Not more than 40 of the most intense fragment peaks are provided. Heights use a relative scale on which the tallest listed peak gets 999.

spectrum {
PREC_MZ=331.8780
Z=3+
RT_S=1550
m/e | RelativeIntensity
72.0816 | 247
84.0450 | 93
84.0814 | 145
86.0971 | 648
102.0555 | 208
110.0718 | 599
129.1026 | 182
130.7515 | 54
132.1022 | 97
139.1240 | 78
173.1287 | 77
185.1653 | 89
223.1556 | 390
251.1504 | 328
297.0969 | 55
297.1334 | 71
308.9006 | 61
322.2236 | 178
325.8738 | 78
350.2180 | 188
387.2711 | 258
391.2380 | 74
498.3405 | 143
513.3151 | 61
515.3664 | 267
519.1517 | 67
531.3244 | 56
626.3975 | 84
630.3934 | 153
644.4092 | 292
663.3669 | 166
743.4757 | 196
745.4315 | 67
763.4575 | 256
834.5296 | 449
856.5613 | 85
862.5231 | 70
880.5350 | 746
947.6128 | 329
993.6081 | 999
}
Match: HIVEKRVL
Probability correct: 0.99
Mods: none
Molecular formula: C45H80N14O11
Calculated mass: 992.6131 Da
Error: -0.9 ppm
Share of listed intensity explained: 62%
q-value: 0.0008
Neutral mass: 992.612 Da
Ions assigned: 132.1022 y1, 387.2711 y3, 515.3664 y4, 644.4092 y5, 743.4757 y6, 856.5613 y7, 251.1504 b2, 350.2180 b3, 763.4575 b6, 862.5231 b7, 498.3405 y4-17, 626.3975 y5-18, 223.1556 a2, 322.2236 a3, 834.5296 a7, 325.8738 precursor-18^3+, 513.3151 VEKR internal, 72.0816 immonium V, 84.0450 immonium E-18, 84.0814 immonium K-17, 86.0971 immonium L/I, 102.0555 immonium E, 110.0718 immonium H

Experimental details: The sample originates from Homo sapiens. Recorded for this sample: material: leukemic blasts; clinical group: acute myeloid leukemia; extract: MHC class I peptides. Protease treatment was omitted before the peptides were measured. Instrument of acquisition: Q Exactive HF.